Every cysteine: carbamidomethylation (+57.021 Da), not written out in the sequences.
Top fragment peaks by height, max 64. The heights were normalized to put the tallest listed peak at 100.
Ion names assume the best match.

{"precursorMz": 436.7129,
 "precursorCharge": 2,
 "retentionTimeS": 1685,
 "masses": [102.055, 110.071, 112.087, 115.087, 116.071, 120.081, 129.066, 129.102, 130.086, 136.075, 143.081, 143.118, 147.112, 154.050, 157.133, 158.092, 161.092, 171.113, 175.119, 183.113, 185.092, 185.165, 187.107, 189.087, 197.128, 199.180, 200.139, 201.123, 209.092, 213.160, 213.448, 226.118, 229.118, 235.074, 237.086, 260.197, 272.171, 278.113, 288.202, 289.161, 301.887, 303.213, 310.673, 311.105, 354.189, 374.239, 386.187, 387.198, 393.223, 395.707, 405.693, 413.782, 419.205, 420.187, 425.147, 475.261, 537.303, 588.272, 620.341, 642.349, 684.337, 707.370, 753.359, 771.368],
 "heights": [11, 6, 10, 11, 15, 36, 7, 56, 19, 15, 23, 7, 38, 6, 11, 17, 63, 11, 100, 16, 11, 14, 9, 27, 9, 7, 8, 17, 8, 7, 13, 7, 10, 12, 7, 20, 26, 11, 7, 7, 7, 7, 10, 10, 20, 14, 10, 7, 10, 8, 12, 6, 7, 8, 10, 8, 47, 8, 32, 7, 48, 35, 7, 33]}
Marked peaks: 147.112 y1; 260.197 y2; 374.239 y3; 537.303 y4; 684.337 y5; 771.368 y6; 386.187 y6++; 189.087 b2; 129.102 y1-H2O; 130.086 y1-NH3; 620.341 y5-CH4SO; 707.370 y6-CH4SO; 753.359 y6-H2O; 354.189 y6-CH4SO++; 161.092 a2; 425.147 internal-M(ox)YN; 136.075 Imm-Y
Peptide matches:
1. TSM(ox)YNLK (99%)
Elemental formula: C37H61N9O13S; Calculated monoisotopic mass: 871.4110 Da; Precursor error: +0.3 ppm; Bonds covered: 6 of 6; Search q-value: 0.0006; Precursor neutral mass: 871.411 Da

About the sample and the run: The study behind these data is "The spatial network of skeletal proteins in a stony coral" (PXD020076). The biological material was derived from Stylophora pistillata. Sample details: material: skeleton (cleaned skeletal powder); treatment: BS3 cross-linking; extract: EDTA-insoluble skeletal organic matrix. Cleavage enzyme: trypsin. Run on Q Exactive HF.